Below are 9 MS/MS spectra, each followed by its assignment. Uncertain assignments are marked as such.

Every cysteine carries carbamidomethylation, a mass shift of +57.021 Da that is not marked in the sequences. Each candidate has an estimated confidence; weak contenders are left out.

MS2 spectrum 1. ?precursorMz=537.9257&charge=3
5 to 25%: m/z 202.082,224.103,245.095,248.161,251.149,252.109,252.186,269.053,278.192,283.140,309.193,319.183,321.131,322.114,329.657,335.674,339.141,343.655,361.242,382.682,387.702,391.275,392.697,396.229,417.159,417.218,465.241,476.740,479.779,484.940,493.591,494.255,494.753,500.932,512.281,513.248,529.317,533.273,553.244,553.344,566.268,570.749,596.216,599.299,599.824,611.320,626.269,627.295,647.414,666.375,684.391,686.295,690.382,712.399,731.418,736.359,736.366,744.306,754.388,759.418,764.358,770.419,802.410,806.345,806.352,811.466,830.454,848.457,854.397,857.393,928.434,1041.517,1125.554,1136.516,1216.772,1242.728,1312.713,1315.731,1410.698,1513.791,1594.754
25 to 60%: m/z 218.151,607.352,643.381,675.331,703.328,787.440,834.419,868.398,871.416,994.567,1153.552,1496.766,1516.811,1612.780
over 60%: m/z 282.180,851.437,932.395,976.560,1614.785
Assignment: SNHLNHVS[Phospho]PGQLTK
Confidence in the match: 0.99
Lower-ranked matches: none close
Precursor error: -0.8 ppm
Order taken from the database: S1-N2, L4-N5, P9-Q11, T13-K14
Assignments:
202.082 b2
248.161 y2
321.131 b3-H2O
322.114 b3-NH3
339.141 b3
343.655 b6-NH3 2+
361.242 y3
392.697 b7-H2O 2+
513.248 b10-H3PO4 2+
566.268 b5
626.269 b11 2+
643.381 y6
675.331 a6
686.295 b6-NH3
703.328 b6
712.399 y7-H3PO4
802.410 b7
811.466 y8-H3PO4
871.416 b8-H3PO4
1153.552 b11-H3PO4
1312.713 y12-H3PO4
1410.698 y12

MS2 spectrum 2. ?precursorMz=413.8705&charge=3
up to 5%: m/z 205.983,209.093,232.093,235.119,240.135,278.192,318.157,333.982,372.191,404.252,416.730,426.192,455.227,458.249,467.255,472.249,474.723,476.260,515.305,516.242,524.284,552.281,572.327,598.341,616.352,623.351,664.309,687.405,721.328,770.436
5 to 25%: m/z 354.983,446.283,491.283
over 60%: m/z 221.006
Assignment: GGEKT[Phospho]PVSGSLK
Confidence in the match: 0.90
Lower-ranked matches: none close
Precursor error: -0.9 ppm
Order taken from the database: G1-K4, P6-V7, G9-K12
Assignments:
372.191 b4
404.252 y4
426.192 y8-NH3 2+
455.227 b5-H3PO4
491.283 y5
552.281 b6-H3PO4
687.405 y7
770.436 y8-H3PO4

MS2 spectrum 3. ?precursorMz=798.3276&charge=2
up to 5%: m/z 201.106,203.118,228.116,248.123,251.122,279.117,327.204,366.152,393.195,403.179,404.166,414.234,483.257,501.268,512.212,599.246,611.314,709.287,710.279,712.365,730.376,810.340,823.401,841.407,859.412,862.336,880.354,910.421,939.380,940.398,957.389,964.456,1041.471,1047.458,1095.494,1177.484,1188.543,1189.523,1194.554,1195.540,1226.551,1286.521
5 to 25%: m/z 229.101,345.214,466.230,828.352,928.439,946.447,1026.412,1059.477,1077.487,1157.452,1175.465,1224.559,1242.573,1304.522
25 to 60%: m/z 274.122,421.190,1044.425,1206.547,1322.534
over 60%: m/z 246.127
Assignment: CIFMSETQSS[Phospho]PTK
Confidence in the match: 0.95
Lower-ranked matches: none close
Precursor error: -0.1 ppm
Order taken from the database: C1-I2, T7-Q8, P11-K13
Assignments:
246.127 a2
251.122 int FM-CO
274.122 b2
279.117 int FM
327.204 y3-H2O
345.214 y3
393.195 a3
403.179 b3-H2O
414.234 y4-H3PO4
421.190 b3
501.268 y5-H3PO4
512.212 y4
599.246 y5
709.287 y6-H2O
710.279 y6-NH3
730.376 y7-H3PO4
810.340 y7-H2O
828.352 y7
859.412 y8-H3PO4
939.380 y8-H2O
946.447 y9-H3PO4
957.389 y8
1026.412 y9-H2O
1044.425 y9
1077.487 y10-H3PO4
1157.452 y10-H2O
1175.465 y10
1224.559 y11-H3PO4
1304.522 y11-H2O
1322.534 y11

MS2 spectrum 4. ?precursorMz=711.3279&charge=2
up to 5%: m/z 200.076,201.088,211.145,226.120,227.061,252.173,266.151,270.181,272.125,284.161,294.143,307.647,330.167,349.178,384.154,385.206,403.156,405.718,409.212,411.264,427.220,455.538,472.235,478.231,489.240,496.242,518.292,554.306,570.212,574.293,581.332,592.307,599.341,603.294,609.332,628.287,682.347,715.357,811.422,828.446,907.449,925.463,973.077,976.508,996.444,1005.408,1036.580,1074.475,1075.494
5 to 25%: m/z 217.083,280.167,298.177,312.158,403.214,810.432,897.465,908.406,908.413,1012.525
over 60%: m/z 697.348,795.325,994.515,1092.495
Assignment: ESIPSLPQS[Phospho]PMR
Confidence in the match: 0.99
Lower-ranked matches: none close
Precursor error: -0.6 ppm
Order taken from the database: E1-S2, P7-Q8, P10-R12
Assignments:
211.145 int IP
217.083 b2
226.120 int PQ
280.167 int SIP-H2O
298.177 int SIP
312.158 b3-H2O
330.167 b3
349.178 y6-H3PO4 2+
385.206 int SIPS
403.214 y3
405.718 y7-H3PO4 2+
409.212 b4-H2O
411.264 int IPSL
427.220 b4
472.235 y4-H3PO4
496.242 b5-H2O
554.306 y10-H3PO4 2+
570.212 y4
603.294 y10 2+
609.332 b6-H2O
697.348 y6-H3PO4
795.325 y6
810.432 y7-H3PO4
897.465 y8-H3PO4
908.406 y7
994.515 y9-H3PO4
1074.475 y9-H2O
1092.495 y9

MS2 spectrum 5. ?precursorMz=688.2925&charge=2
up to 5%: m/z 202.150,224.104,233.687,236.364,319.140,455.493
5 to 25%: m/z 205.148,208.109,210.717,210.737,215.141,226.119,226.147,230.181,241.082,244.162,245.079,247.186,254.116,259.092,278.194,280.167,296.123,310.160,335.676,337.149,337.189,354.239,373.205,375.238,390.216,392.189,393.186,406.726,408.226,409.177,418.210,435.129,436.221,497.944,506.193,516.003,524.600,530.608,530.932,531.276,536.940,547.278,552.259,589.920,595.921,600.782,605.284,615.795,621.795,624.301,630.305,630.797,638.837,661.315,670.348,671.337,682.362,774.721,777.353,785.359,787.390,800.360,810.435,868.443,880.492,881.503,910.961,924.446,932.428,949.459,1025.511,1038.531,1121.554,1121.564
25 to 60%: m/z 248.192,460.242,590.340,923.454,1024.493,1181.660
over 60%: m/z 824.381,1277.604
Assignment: SS[Phospho]PTVYNSPTDK
Confidence in the match: 0.60
Lower-ranked matches: S[Phospho]SPTVYNSPTDK, probability 0.35
Assignments, assuming the first:
254.116 b3-H3PO4
435.129 b4-H2O
460.242 y4
547.278 y5
661.315 y6
824.381 y7
923.454 y8
1024.493 y9
1121.554 y10

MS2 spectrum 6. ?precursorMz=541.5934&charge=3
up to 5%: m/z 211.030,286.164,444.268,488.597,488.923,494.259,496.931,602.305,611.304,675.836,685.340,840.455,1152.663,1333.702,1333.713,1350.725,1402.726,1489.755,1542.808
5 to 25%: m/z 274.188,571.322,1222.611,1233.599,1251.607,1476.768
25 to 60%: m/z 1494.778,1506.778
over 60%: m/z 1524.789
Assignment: SSS[Phospho]ERRPATPAEVR
Confidence in the match: 0.35
Lower-ranked matches: S[Phospho]SSERRPATPAEVR, probability 0.25; SS[Phospho]SERRPATPAEVR, probability 0.25
Assignments, assuming the first:
274.188 y2
286.164 y5 2+
571.322 y5
685.340 b6-H3PO4
840.455 y8
1152.663 y10
1251.607 b12-H3PO4
1350.725 y12-H3PO4

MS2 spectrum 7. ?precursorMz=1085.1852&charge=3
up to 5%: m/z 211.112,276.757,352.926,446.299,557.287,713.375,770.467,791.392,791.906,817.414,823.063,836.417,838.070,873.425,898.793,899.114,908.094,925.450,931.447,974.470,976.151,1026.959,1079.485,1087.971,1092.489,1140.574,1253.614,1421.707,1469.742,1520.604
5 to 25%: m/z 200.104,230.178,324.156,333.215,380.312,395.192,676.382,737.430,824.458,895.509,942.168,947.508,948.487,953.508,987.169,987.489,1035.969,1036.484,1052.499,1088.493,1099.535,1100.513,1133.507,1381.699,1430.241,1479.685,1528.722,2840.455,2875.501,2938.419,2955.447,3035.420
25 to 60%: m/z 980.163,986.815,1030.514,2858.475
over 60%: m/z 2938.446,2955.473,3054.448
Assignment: AQPPEAGPQGLHDLGRSSS[Phospho]S[Phospho]LLASPGHISVK
Confidence in the match: 0.20
Lower-ranked matches: AQPPEAGPQGLHDLGRS[Phospho]SSS[Phospho]LLASPGHISVK, probability 0.20; AQPPEAGPQGLHDLGRSS[Phospho]SS[Phospho]LLASPGHISVK, probability 0.15; AQPPEAGPQGLHDLGRSS[Phospho]S[Phospho]SLLASPGHISVK, probability 0.10
Assignments, assuming the first:
200.104 b2
324.156 int PPE
333.215 y3
395.192 int PPEA
446.299 y4
737.430 y7
824.458 y8
895.509 y9
1035.969 y19 2+
1140.574 y22-H3PO4 2+
1253.614 y23 2+
1381.699 y27-H3PO4 2+
3054.448 y29

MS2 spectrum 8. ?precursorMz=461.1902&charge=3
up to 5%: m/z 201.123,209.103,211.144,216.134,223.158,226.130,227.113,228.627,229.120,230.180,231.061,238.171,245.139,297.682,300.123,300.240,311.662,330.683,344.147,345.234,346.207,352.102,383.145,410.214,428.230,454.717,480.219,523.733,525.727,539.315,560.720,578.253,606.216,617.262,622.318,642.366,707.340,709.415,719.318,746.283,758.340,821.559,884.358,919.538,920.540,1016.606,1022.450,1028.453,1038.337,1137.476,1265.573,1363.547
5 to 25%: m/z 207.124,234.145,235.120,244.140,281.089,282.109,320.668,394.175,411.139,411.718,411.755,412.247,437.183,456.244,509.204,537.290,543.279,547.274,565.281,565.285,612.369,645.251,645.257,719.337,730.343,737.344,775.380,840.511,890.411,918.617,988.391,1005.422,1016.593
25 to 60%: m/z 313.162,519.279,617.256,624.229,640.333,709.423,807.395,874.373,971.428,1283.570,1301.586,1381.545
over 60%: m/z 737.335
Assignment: SRS[Phospho]PHLDDCSK
Confidence in the match: 0.98
Lower-ranked matches: none close
Precursor error: -0.4 ppm
Order taken from the database: S1-R2, S10-K11
Assignments:
216.134 y2-H2O
226.130 b2-H2O
227.113 b2-NH3
234.145 y2
244.140 b2
313.162 b3-H3PO4
330.683 b6-H3PO4 2+
344.147 int LDD
383.145 a3
394.175 y3
410.214 b4-H3PO4
411.139 b3
437.183 b7 2+
509.204 y4
525.727 b9-H3PO4 2+
547.274 b5-H3PO4
578.253 int PHLDD
606.216 y5-H2O
617.256 a5
624.229 y5
645.251 b5
730.343 a6
758.340 b6
775.380 b7-H3PO4
874.373 y7
890.411 b8-H3PO4
971.428 y8
988.391 b8
1137.476 b10-H3PO4

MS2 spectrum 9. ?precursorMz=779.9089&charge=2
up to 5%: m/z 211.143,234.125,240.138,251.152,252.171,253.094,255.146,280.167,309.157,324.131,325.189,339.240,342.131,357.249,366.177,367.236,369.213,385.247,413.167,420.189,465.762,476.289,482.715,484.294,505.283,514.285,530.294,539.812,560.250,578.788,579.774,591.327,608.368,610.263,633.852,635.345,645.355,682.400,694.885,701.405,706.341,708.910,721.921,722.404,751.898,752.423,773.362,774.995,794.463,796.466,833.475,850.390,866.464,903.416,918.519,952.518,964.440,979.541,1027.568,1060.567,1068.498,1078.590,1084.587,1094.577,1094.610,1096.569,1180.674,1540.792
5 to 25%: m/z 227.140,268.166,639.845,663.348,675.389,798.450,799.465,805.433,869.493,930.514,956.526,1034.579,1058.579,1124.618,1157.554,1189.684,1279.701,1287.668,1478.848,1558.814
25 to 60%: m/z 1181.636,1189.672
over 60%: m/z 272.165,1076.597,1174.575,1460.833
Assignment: TAVIPINGSPRT[Phospho]PR
Confidence in the match: 0.95
Lower-ranked matches: none close
Precursor error: +0.3 ppm
Order taken from the database: T1-V3, P5-I6, G8-S9, P10-T12, P13-R14
Assignments:
211.143 int IP
255.146 y2-NH3
272.165 b3
325.189 int PIN
357.249 a4
367.236 b4-H2O
385.247 b4
482.715 y8 2+
578.788 y10-H2O 2+
608.368 y5-H3PO4
706.341 y5
752.423 y7-H3PO4
850.390 y7
866.464 y8-H3PO4
964.440 y8
979.541 y9-H3PO4
1076.597 y10-H3PO4
1157.554 y10-NH3
1174.575 y10
1189.672 b12-H3PO4
1189.684 y11-H3PO4
1287.668 b12
1558.814 precursor

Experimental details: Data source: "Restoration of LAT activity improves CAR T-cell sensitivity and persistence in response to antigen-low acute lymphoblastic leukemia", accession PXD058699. Sampled organism(s): Homo sapiens. Peptides were generated by digestion with trypsin. The peptides were measured on Q Exactive HF-X. Processing: isotope clusters collapsed and converted to charge 1; other peaks left as measured.